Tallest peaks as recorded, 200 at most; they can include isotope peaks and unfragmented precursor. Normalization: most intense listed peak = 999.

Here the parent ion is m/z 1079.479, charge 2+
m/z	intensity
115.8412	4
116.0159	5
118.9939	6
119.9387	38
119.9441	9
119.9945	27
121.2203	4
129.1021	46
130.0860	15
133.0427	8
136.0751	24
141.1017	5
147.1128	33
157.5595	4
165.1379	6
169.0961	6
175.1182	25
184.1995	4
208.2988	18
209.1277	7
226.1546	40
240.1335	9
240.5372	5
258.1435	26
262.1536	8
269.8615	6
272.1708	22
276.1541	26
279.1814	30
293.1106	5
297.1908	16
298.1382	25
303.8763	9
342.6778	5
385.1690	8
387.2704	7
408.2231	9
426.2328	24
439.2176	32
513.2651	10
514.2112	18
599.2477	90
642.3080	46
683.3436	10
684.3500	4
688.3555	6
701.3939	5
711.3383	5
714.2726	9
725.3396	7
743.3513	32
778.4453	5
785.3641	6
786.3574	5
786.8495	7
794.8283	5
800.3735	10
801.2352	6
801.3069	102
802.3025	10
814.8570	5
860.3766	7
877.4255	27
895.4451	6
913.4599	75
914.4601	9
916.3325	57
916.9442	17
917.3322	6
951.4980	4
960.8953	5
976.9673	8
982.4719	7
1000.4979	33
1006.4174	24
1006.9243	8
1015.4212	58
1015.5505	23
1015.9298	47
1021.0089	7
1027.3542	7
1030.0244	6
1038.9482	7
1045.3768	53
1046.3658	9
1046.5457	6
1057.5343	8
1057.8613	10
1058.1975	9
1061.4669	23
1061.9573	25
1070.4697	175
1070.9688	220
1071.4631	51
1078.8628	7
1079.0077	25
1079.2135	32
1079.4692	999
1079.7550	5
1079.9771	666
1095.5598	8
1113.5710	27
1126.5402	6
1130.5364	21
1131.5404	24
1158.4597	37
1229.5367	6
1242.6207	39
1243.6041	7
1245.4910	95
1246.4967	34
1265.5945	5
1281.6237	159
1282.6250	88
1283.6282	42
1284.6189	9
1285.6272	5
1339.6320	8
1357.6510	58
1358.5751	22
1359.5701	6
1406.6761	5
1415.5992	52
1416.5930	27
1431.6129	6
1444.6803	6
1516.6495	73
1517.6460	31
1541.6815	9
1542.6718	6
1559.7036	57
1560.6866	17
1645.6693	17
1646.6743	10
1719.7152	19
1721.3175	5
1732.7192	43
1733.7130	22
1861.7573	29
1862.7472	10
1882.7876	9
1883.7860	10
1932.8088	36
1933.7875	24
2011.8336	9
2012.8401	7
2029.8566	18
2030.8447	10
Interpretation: KPAESETGLSLEDSDC(cam)YEK
Assignment confidence: 99%
Runners-up: none
PTMs: carbamidomethylation on C16 | Elemental formula: C89H140N22O38S | Cleavages seen: 18 of 18 | Measured neutral mass: 2156.943 Da | Order taken from the database: none
Ions assigned: 147.11 y1, 276.15 y2, 439.22 y3, 599.25 y4, 714.27 y5, 801.31 y6, 916.33 y7, 1045.38 y8, 1158.46 y9, 1245.49 y10, 1358.58 y11, 1415.60 y12, 1516.65 y13, 1645.67 y14, 1732.72 y15, 1861.76 y16, 1932.81 y17, 2029.86 y18, 1015.42 y18++, 226.15 b2, 297.19 b3, 426.23 b4, 513.27 b5, 642.31 b6, 743.35 b7, 800.37 b8, 913.46 b9, 1000.50 b10, 1113.57 b11, 1242.62 b12, 1357.65 b13, 1444.68 b14, 1559.70 b15, 1719.72 b16, 860.38 b16++, 1882.79 b17, 2011.83 b18, 1006.42 b18++, 129.10 y1-H2O, 130.09 y1-NH3, 258.14 y2-H2O, 1027.35 y8-H2O, 209.13 b2-NH3, 279.18 b3-H2O, 408.22 b4-H2O, 725.34 b7-H2O, 895.45 b9-H2O, 982.47 b10-H2O, 1095.56 b11-H2O, 1339.63 b13-H2O, 1541.68 b15-H2O, 1070.47 precursor-H2O++, 1079.47 precursor++, 141.10 internal-PA-CO, 169.10 internal-PA, 293.11 internal-YE, 298.14 internal-PAE, 385.17 internal-PAES, 514.21 internal-PAESE, 133.04 immonium C(cam), 136.08 immonium Y, 914.46 b9 M+1, 917.33 y7 M+1, 1006.92 b18++ M+1, 1015.93 y18++ M+1, 1070.97 precursor-H2O++ M+1, 1071.46 precursor-H2O++ M+2, 1079.98 precursor++ M+1, 1246.50 y10 M+1, 1359.57 y11 M+1, 1416.59 y12 M+1, 1517.65 y13 M+1, 1542.67 b15-H2O M+1, 1646.67 y14 M+1, 1733.71 y15 M+1, 1862.75 y16 M+1, 1883.79 b17 M+1, 2012.84 b18 M+1, 2030.84 y18 M+1

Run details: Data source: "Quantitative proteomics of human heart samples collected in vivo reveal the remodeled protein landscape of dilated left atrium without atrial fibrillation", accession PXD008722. The material is from Homo sapiens. Conditions of this sample: material: right atrium biopsy; clinical group: mitral valve regurgitation; fraction: 7. Proteins were cut into peptides with trypsin. Setup: Q Exactive, HCD.